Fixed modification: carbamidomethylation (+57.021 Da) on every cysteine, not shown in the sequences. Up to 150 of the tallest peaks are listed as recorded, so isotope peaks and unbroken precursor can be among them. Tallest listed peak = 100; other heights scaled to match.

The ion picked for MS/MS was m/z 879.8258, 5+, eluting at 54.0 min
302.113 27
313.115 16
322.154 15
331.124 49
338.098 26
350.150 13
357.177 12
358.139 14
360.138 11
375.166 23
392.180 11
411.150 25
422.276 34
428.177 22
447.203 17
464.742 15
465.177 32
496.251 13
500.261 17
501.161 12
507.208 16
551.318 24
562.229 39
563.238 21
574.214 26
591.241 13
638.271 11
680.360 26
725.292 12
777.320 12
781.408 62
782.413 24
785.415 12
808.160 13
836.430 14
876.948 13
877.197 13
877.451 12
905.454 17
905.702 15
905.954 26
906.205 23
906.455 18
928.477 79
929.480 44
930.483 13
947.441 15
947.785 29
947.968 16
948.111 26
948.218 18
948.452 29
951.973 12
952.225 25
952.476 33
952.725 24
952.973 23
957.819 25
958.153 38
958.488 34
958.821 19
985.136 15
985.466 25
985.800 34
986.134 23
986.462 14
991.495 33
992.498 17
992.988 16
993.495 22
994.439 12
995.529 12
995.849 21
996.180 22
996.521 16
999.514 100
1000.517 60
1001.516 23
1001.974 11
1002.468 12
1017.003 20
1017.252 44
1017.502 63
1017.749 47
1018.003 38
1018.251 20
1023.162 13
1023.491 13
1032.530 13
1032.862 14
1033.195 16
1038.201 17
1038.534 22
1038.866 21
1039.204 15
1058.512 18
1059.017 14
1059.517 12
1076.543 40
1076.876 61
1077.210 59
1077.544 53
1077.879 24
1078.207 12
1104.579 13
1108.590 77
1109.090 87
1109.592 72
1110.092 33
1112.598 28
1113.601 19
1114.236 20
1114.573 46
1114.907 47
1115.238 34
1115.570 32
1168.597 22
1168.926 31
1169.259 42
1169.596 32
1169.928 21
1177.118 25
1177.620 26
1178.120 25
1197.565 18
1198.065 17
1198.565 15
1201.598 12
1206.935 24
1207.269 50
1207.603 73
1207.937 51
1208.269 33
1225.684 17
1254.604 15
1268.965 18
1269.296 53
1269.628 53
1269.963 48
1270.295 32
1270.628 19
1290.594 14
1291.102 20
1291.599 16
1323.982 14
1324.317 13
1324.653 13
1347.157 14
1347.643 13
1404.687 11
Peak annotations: 999.514 y8, 1109.090 y20^2 M+1, 928.477 y7, 1108.590 y20^2, 1207.603 y31^3 M+2, 1109.592 y20^2 M+2, 781.408 y6, 1076.876 y28^3 M+1, 1000.517 y8 M+1, 1077.210 y28^3 M+2, 1269.296 y32^3 M+1, 1269.628 y32^3 M+2, 1077.544 y28^3 M+3, 1207.937 y31^3 M+3, 1207.269 y31^3 M+1, 331.124 b3, 1269.963 y32^3 M+3, 1114.907 y29^3 M+2, 1114.573 y29^3 M+1, 929.480 y7 M+1, 1169.259 y30^3 M+2, 1076.543 y28^3, 562.229 internal PYWD, 958.153 y25^3 M+1, 958.488 y25^3 M+2, 422.276 y3, 1115.238 y29^3 M+3, 1110.092 y20^2 M+3, 1169.596 y30^3 M+3, 465.177 internal YWD, 1168.926 y30^3 M+1, 1112.598 y9, 302.113 internal WD, 1177.620 y21^2 M+1, 574.214 b5-17, 680.360 y5, 1177.118 y21^2, 957.819 y25^3, 411.150 b4-17, 1178.120 y21^2 M+2, 551.318 y4, 782.413 y6 M+1, 1206.935 y31^3, 375.166 internal NPY, 1001.516 y8 M+2, 1168.597 y30^3, 1038.534 y27^3 M+1, 428.177 b4, 1038.866 y27^3 M+2, 1114.236 y29^3, 958.821 y25^3 M+3, 1113.601 y9 M+1, 1268.965 y32^3, 1225.684 y10, 500.261 y8^2, 1038.201 y27^3, 447.203 internal PYW, 507.208 internal DYLD, 313.115 b3-18, 1039.204 y27^3 M+3, 464.742 y7^2, 322.154 internal YW-28, 591.241 b5, 350.150 internal YW, 496.251 internal TEKH, 930.483 y7 M+2, 725.292 internal PYWDY, 777.320 b6, 357.177 internal LDQ, 392.180 internal DYL, 360.138 internal TEE
Matches:
- TDNPYWDYLDQICTEKHPGSRPPNVADIIAFTEEFKK (very strong)
Modified residues: only the fixed ones | Calculated mass: 4394.0954 Da | Precursor error: -0.6 ppm | Matched intensity: 61% | Cleavages seen: 19 of 36 | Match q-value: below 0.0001 | Residues whose order the peaks leave open: T1-N3, Q11-I12, C13-K16, P18-D27, F35-K37

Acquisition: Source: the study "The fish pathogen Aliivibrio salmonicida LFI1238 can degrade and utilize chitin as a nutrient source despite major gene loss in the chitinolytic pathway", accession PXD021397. Organism: Aliivibrio salmonicida LFI1238. Sample conditions: strain: LFI1238; medium: minimal medium with 1% beta-chitin as sole carbon source; time: mid-exponential phase. Protease used: trypsin. Fragmentation was carried out by HCD, with Q Exactive as the instrument.